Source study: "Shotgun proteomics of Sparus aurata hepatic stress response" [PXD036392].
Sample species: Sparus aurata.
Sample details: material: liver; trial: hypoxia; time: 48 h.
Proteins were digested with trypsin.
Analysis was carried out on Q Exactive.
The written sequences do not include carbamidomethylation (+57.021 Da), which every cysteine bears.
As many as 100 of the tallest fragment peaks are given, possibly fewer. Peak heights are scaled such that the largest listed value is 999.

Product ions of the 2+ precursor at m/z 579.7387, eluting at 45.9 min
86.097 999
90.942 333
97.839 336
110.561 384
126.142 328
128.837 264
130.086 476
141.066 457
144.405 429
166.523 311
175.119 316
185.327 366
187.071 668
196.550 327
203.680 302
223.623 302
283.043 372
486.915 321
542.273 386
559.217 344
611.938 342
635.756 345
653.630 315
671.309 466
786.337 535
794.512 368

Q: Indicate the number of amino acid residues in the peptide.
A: Residue count: 10.

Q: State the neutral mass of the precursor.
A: A neutral mass of 1157.463 Da follows from (m/z − 1.00728) × 2.

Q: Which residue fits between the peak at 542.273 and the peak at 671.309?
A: The gap equals 129.036 and corresponds to glutamate (E), which has a residue mass of 129.043.

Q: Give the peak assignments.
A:
175.119 y1 +R
542.273 y4 +FGY
671.309 y5 +E
786.337 y6 +D
187.071 b2 +AD

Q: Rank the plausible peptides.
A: ADDADEFGYR [99%]

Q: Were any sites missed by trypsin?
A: No.